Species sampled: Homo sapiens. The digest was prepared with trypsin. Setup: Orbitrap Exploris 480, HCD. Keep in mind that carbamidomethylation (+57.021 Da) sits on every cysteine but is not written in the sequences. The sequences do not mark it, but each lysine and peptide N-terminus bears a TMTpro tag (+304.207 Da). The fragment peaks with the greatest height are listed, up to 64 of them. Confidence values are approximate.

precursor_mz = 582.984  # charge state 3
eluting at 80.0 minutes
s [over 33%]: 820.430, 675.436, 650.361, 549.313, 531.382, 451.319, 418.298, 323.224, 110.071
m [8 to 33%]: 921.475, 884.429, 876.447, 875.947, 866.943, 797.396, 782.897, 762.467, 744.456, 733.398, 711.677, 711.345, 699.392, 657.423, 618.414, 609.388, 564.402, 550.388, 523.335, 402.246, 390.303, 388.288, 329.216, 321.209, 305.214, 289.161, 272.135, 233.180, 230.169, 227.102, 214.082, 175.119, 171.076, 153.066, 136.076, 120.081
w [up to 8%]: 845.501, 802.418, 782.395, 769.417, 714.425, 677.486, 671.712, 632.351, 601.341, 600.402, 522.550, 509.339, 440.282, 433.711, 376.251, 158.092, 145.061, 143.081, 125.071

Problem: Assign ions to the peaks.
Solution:
175.12  y1 +R
289.16  y2 +N
402.25  y3 +L
549.31  y4 +F
650.36  y5 +T
797.40  y6 +M[+15.9949]
884.43  y7 +S
418.30  b1 +L
531.38  b2 +L
618.41  b3 +S
675.44  b4 +G
762.47  b5 +S
158.09  y1-NH3
272.14  y2-NH3
632.35  y5-H2O
733.40  y6-CH4SO
820.43  y7-CH4SO
433.71  y7-H2O++
921.48  y8-CH4SO
600.40  b3-H2O
657.42  b4-H2O
744.46  b5-H2O
845.50  b6-H2O
390.30  a1
145.06  internal SG
120.08  imm(F)
305.21  intact tag

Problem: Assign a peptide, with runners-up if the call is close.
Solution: LLSGSTSM[+15.9949]TFLNR
Probability correct: 0.99
Other possibilities: none close

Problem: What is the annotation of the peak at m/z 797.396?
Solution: The identity of the m/z 797.396 peak is y6: the last 6 residues (MTFLNR), charge 1+.